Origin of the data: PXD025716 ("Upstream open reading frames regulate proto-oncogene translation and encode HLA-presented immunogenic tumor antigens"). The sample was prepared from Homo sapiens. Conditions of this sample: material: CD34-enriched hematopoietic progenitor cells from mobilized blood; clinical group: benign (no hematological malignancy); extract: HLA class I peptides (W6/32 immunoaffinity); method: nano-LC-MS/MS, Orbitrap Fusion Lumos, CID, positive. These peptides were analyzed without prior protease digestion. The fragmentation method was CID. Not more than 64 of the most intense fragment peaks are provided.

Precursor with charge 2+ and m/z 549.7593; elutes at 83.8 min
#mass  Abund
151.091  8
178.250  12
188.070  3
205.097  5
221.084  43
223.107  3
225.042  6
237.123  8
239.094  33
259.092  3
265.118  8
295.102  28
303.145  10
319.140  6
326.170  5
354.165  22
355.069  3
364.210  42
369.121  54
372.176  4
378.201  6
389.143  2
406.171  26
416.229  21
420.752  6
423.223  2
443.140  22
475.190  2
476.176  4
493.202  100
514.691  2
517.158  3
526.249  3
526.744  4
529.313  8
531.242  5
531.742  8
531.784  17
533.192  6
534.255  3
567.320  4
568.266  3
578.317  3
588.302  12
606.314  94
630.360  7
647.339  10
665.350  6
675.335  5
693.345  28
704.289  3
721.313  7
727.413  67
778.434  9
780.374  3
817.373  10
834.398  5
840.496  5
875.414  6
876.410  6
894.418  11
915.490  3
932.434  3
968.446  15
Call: TYLDLSSNW [almost certain]
Calculated mass: 1097.5029 Da; Error: +1.0 ppm; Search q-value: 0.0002; Species: Homo sapiens
Identified fragments: 205.10 (y1); 237.12 (a2); 265.12 (b2); 319.14 (y2); 378.20 (b3); 389.14 (y3-NH3); 406.17 (y3); 475.19 (y4-H2O); 476.18 (y4-NH3); 493.20 (y4); 578.32 (a5); 588.30 (b5-H2O); 606.31 (b5); 665.35 (a6); 675.34 (b6-H2O); 693.35 (b6); 704.29 (y6-NH3); 721.31 (y6); 780.37 (b7); 817.37 (y7-NH3); 834.40 (y7); 876.41 (b8-H2O); 894.42 (b8)
Probable second peptide in the scan: EELPTLLHF (2+, m/z 549.80): 259.09 (b2); 303.15 (y2); 372.18 (b3); 416.23 (y3); 529.31 (y4); 630.36 (y5); 727.41 (y6); 840.50 (y7)